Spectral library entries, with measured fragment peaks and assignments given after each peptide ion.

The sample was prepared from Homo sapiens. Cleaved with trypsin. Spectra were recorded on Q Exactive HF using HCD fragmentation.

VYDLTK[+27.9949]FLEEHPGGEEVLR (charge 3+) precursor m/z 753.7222
173.13	219	?
175.12	143	y1
187.14	69	?
201.12	367	?
226.12	342	?
231.10	192	?
235.15	219	a2
263.14	69	b2
272.17	92	?
302.14	270	?
318.11	63	?
339.20	114	?
378.17	156	b3
388.22	74	?
401.20	69	?
458.25	301	?
475.24	67	?
495.30	139	?
529.29	333	?
560.83	61	?
594.37	113	?
609.86	104	?
610.35	91	?
618.37	999	?
642.38	278	?
653.89	73	?
654.38	92	?
724.34	76	?
741.44	270	?
750.42	110	?
756.39	90	y13^2
756.88	70	?
759.39	59	y7
778.47	67	?
824.41	89	?
834.42	93	y14^2
856.46	450	y8
863.49	73	?
884.97	120	?
885.44	159	?
897.53	485	?
936.47	72	?
941.48	77	y16^2
950.53	146	?
975.50	70	y9-18
993.51	111	y9
994.53	80	?
999.00	110	y17^2
1010.62	415	?
1022.53	61	?
1023.53	62	?
1024.53	73	?
1037.57	292	?
1038.54	65	?
1108.60	470	?
1109.55	82	?
1122.58	180	y10
1123.54	64	?
1138.68	102	?
1139.63	60	?
1207.66	117	?
1235.73	437	?
1251.61	76	y11
1278.71	130	?
P(correct): 0.90

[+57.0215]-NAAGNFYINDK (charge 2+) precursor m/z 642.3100
101.07	257	?
102.06	184	?
110.07	315	?
120.08	514	Imm-F
127.05	297	?
127.09	152	?
129.10	999	y1-18
130.09	268	y1-17
136.08	904	Imm-Y
143.12	275	?
144.08	336	a1
145.10	122	?
147.11	478	y1
155.08	150	?
156.08	117	?
157.13	705	?
169.13	168	?
171.08	109	?
172.07	372	b1
173.13	208	?
175.12	359	?
185.13	360	?
186.13	128	?
197.13	129	?
198.09	170	?
199.11	168	?
199.18	135	?
201.12	233	?
212.10	281	?
215.11	631	?
226.07	164	?
226.13	232	?
233.09	113	?
243.11	475	?
262.15	121	?
272.17	116	?
288.21	138	?
297.12	138	?
311.17	240	?
359.16	104	y3-17
367.20	149	?
376.18	378	y3
489.27	288	y4
549.27	104	?
571.29	234	?
584.30	136	?
610.33	104	?
611.31	115	?
633.33	210	?
633.82	104	?
652.33	196	y5
666.32	173	?
727.37	171	?
775.42	104	?
799.40	128	y6
827.43	123	?
846.48	125	?
856.42	114	?
913.45	434	y7
959.55	125	?
970.47	231	y8
1014.49	137	?
1041.51	276	y9
1101.53	382	?
P(correct): 0.85